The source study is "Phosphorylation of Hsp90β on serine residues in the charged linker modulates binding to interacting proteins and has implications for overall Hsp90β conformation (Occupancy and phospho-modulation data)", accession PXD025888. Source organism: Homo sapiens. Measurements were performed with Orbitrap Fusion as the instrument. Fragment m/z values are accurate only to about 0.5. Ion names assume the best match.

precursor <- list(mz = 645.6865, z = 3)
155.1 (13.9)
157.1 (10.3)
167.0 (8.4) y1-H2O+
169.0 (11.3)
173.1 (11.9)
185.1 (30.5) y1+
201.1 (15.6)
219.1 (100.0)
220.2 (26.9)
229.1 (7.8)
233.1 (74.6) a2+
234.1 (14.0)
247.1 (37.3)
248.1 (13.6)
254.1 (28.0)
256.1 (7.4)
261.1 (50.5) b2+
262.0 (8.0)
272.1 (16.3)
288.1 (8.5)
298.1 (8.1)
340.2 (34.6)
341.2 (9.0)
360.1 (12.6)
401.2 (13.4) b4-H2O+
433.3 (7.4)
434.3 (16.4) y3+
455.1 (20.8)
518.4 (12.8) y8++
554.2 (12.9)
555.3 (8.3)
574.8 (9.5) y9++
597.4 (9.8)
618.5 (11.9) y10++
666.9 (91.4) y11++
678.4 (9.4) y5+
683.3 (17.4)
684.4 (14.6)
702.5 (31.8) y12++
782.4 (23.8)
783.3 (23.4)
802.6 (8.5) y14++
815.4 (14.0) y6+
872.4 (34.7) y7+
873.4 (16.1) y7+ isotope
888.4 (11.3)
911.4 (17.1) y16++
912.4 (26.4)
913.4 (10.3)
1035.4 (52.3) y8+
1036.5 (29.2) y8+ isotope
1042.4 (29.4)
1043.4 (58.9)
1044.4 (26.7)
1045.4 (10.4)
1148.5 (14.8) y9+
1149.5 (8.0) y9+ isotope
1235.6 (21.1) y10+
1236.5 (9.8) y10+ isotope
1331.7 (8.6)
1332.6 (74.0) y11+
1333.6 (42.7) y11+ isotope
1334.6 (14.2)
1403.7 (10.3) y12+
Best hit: IFASIAPSIYGHEDIK(+8.01)R(+10.01)
Estimated confidence: 0.99
Elemental formula: C76[13C]12H137N17[15N]6O25; Calculated mass: 1934.0381 Da; Mass error: -0.2 ppm; Intensity explained: 49%; Backbone bonds with an ion: 13 of 16; From protein: DNA replication licensing factor MCM2 (MCM2, P49736); Residues: 477-493; Organism: Homo sapiens; Measured neutral mass: 1934.038 Da